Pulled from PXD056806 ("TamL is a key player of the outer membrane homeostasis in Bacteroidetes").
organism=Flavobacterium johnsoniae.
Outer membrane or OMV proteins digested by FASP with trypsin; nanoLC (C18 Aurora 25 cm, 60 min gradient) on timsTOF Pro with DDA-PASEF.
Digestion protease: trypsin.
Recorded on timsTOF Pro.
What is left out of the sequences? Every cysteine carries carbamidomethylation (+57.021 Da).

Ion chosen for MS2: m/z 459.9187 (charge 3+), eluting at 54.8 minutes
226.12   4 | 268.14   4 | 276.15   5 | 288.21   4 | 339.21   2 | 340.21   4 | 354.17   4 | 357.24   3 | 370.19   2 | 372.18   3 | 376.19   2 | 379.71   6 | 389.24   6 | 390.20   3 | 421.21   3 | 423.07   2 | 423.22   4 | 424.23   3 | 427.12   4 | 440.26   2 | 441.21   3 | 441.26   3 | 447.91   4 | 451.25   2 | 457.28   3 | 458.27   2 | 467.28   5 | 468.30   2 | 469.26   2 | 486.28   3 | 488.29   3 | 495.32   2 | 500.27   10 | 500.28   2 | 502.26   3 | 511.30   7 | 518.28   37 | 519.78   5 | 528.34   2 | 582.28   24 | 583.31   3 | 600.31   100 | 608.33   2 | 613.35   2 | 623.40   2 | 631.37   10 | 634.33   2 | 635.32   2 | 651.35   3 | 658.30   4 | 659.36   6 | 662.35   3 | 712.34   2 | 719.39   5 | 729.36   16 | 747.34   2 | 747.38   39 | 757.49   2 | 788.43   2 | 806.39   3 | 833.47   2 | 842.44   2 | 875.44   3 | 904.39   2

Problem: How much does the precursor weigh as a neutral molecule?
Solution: Applying (m/z − 1.00728) × 3 yields 1376.734 Da.

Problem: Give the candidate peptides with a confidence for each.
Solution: QRVTDFIELEK
Confidence: very high, 99%

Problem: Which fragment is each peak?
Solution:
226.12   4 [n/a] | 268.14   4 [b2-17] | 276.15   5 [y2] | 288.21   4 [n/a] | 339.21   2 [n/a] | 340.21   4 [n/a] | 354.17   4 [int ELE-18] | 357.24   3 [n/a] | 370.19   2 [n/a] | 372.18   3 [int ELE] | 376.19   2 [int DFI] | 379.71   6 [n/a] | 389.24   6 [y3] | 390.20   3 [int FIE] | 421.21   3 [n/a] | 423.07   2 [n/a] | 423.22   4 [n/a] | 424.23   3 [n/a] | 427.12   4 [n/a] | 440.26   2 [n/a] | 441.21   3 [n/a] | 441.26   3 [n/a] | 447.91   4 [n/a] | 451.25   2 [n/a] | 457.28   3 [n/a] | 458.27   2 [n/a] | 467.28   5 [b4-18] | 468.30   2 [n/a] | 469.26   2 [n/a] | 486.28   3 [n/a] | 488.29   3 [n/a] | 495.32   2 [n/a] | 500.27   10 [y4-18] | 500.28   2 [n/a] | 502.26   3 [n/a] | 511.30   7 [n/a] | 518.28   37 [y4] | 519.78   5 [n/a] | 528.34   2 [n/a] | 582.28   24 [n/a] | 583.31   3 [n/a] | 600.31   100 [b5] | 608.33   2 [n/a] | 613.35   2 [y5-18] | 623.40   2 [n/a] | 631.37   10 [y5] | 634.33   2 [n/a] | 635.32   2 [n/a] | 651.35   3 [n/a] | 658.30   4 [n/a] | 659.36   6 [n/a] | 662.35   3 [n/a] | 712.34   2 [n/a] | 719.39   5 [n/a] | 729.36   16 [n/a] | 747.34   2 [n/a] | 747.38   39 [b6] | 757.49   2 [n/a] | 788.43   2 [n/a] | 806.39   3 [n/a] | 833.47   2 [n/a] | 842.44   2 [b7-18] | 875.44   3 [y7-18] | 904.39   2 [n/a]

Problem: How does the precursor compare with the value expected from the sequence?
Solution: The calculated m/z comes out at 459.9173, for an error of +3.1 ppm.